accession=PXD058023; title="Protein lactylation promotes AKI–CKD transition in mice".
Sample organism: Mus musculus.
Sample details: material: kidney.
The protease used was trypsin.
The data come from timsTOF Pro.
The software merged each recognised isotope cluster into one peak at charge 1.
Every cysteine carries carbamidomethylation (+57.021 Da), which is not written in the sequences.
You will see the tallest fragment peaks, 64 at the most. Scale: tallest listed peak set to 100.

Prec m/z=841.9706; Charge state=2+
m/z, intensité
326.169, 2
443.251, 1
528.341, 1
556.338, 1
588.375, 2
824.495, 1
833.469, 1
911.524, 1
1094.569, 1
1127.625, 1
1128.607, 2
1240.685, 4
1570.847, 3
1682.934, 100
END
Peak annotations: {"y4": 588.375, "y6 +HV": 824.495, "y7 +S": 911.524, "y9 +TD": 1127.625, "y10 +L": 1240.685, "b4": 443.251, "b5 +L": 556.338, "b3-H2O": 326.169, "a5": 528.341, "precursor-NH3^2": 833.469, "precursor": 1682.934}
Assignment: LTEVLTDSHVK(+86.04)VQK
Reliability: 35%
Competing matches: something else (65%)
Measured neutral mass: 1681.927 Da